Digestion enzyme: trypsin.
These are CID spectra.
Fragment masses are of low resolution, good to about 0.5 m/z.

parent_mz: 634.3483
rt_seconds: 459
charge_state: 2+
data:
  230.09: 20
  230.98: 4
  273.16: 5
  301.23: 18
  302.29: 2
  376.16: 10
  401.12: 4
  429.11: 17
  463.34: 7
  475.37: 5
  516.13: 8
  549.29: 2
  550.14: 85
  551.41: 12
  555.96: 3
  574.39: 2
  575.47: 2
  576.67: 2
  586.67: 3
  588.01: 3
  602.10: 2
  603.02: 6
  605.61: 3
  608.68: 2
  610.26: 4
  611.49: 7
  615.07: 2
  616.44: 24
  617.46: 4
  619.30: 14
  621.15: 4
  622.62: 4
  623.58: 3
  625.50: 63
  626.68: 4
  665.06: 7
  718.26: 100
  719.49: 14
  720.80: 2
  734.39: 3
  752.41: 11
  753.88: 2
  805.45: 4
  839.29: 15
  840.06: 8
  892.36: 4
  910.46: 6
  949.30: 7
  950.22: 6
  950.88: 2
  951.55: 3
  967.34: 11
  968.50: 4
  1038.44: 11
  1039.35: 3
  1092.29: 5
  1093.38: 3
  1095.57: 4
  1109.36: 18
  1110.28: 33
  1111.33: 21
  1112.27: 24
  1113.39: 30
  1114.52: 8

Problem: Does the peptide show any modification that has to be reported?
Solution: Yes: a TMT 6/10/11-plex tag on the N-terminus and a TMT 6/10/11-plex tag on K8.

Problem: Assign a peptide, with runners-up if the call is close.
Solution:
1. (tmt)-AQSSDSSK(tmt) (0.99)

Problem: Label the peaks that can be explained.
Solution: y(1) = 376.16 | y(3) = 550.14 | y(5) = 752.41 | y(6) = 839.29 | y(7) = 967.34 | b(1) = 301.23 | b(2) = 429.11 | b(3) = 516.13 | b(5) = 718.26 | b(7) = 892.36 | y(7)-H2O = 949.30 | a(1) = 273.16 | a(2) = 401.12 | prec-H2O++ = 625.50 | y(7) iso1 = 968.50

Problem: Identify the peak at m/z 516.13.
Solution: The ion b(3) gives the peak at m/z 516.13; it corresponds to the first 3 residues (AQS), charge 1+.

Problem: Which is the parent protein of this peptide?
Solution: Vacuolar protein sorting-associated protein 51 homolog (VPS51, Q9UID3, Homo sapiens), residues 638 to 645 (other genes whose proteins hold it: 1).

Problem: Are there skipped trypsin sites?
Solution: There are none.